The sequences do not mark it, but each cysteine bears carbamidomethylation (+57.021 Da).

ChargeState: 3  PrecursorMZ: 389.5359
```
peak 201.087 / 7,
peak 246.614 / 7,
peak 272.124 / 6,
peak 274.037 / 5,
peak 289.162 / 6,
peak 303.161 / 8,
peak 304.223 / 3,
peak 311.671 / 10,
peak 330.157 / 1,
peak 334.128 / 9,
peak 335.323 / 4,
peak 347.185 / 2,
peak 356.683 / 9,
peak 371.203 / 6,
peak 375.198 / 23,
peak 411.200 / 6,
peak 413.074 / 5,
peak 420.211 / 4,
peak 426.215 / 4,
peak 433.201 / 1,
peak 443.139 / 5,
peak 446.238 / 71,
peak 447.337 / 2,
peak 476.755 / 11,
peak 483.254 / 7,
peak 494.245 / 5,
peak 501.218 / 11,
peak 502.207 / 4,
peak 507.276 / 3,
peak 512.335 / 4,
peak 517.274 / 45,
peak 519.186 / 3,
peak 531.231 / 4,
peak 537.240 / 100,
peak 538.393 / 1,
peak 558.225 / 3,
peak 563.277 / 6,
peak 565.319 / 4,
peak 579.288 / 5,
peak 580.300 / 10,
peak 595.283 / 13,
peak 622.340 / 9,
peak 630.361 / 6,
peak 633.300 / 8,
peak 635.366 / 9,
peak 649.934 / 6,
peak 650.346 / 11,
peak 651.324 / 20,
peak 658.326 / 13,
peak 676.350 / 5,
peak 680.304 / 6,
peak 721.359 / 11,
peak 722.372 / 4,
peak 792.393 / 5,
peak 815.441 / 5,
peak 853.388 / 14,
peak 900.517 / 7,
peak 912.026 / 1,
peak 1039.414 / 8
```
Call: DVHGQIAAEAR (very strong, 99%)
Theoretical neutral mass: 1165.5840 Da | Backbone bonds with an ion: 6 of 10 | Precursor neutral mass: 1165.586 Da | Order not shown by the fragments: D1-V2, G4-Q5, E9-R11
What each peak is:
| m/z | ion |
|---|---|
| 537.24 | b5 |
| 446.24 | y4 |
| 517.27 | y5 |
| 375.20 | y3 |
| 476.76 | y9 2+ |
| 721.36 | b7 |
| 633.30 | b6-NH3 |
| 201.09 | internal AE |
| 630.36 | y6 |
| 272.12 | internal AAE |
| 371.20 | y7-NH3 2+ |
| 792.39 | b8 |
| 815.44 | y8 |

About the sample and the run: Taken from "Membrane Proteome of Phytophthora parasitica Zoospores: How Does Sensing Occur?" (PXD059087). The sample was sourced from Phytophthora nicotianae. Conditions of this sample: material: zoospore flagella membrane fraction; time: zoospore stage; medium: V8 liquid medium, then 2% water agar for 7 days, zoospores released in water; extract: membrane-enriched (Mem-PER), SDS-PAGE gel band in-gel tryptic digest. The enzyme used for digestion was trypsin. The spectra were recorded on timsTOF Pro.